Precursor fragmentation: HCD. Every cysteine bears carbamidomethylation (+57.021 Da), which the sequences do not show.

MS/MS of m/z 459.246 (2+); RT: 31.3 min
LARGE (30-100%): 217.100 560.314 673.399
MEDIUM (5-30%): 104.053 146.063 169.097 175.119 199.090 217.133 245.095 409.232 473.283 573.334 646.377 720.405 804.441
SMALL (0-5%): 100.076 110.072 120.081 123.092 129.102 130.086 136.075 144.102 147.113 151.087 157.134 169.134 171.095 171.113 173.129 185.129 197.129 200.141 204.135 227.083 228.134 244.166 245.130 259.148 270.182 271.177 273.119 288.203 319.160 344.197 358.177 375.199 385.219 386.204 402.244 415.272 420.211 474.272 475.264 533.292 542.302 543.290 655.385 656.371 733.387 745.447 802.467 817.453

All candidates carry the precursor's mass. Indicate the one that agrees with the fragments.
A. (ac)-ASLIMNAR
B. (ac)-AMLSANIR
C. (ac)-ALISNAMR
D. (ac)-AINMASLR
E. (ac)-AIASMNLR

B. Ion matches (b and y): 2 for A, 9 for B, 2 for C, 3 for D and 5 for E.

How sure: confident
Peak assignments:
- 175.12: y_1
- 288.20: y_2
- 402.24: y_3
- 473.28: y_4
- 560.31: y_5
- 673.40: y_6
- 804.44: y_7
- 245.10: b_2
- 358.18: b_3
- 271.18: y_2-NH3
- 385.22: y_3-NH3
- 542.30: y_5-H2O
- 543.29: y_5-NH3
- 655.39: y_6-H2O
- 656.37: y_6-NH3
- 227.08: b_2-H2O
- 217.10: a_2
- 200.14: int(NI-CO)
- 228.13: int(NI)
- 245.13: int(ML)
- 273.12: int(SAN)
- 386.20: int(LSAN)
- 104.05: imm M